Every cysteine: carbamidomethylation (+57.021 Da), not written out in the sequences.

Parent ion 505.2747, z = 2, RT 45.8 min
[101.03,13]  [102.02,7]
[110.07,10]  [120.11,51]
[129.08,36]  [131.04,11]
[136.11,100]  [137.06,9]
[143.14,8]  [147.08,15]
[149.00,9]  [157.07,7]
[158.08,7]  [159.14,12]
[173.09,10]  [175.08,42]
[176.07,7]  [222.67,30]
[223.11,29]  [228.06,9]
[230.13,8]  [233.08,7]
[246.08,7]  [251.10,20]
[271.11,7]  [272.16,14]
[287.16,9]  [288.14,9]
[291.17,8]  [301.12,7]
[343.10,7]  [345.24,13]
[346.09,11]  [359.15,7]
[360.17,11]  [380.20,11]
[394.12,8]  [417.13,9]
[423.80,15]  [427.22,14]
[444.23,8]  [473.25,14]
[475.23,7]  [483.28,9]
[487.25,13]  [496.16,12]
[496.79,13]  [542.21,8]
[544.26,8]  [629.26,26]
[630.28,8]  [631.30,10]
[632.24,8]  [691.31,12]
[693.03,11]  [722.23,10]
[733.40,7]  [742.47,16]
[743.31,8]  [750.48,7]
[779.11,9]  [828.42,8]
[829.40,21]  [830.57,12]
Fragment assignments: 175.08 y1 +R; 288.14 y2 +I; 444.23 y3 +R; 380.20 y6++ +LSD; 423.80 y7++ +S; 251.10 b2 +YS; 722.23 b6; 157.07 y1-H2O; 427.22 y3-NH3; 828.42 y7-H2O; 829.40 y7-NH3; 233.08 b2-H2O; 223.11 a2; 496.16 precursor-H2O++; 830.57 y7-NH3 13C
Hits:
* YSLSDRIR - 0.99
PTMs: none | Calculated mass: 1008.5352 Da | Taxon: Escherichia coli | Stretches of unproven order: L3-D5

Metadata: The sample was taken from Escherichia coli. The study compares the proteome of an ancestral methanol-dependent Escherichia coli strain (BW25113 ΔfrmA ΔtpiA expressing mdh, hps and phi) grown on methanol plus pyruvate with that of an evolved synthetic methylotroph grown on methanol alone. Five biological replicate cultures per strain were harvested at mid-exponential phase and analysed by label-free proteomics. Sample conditions: material: cells. Digest: trypsin. What were the spectra measured on? Orbitrap Fusion Lumos. Low-resolution MS/MS; allow 0.5 m/z on fragment masses.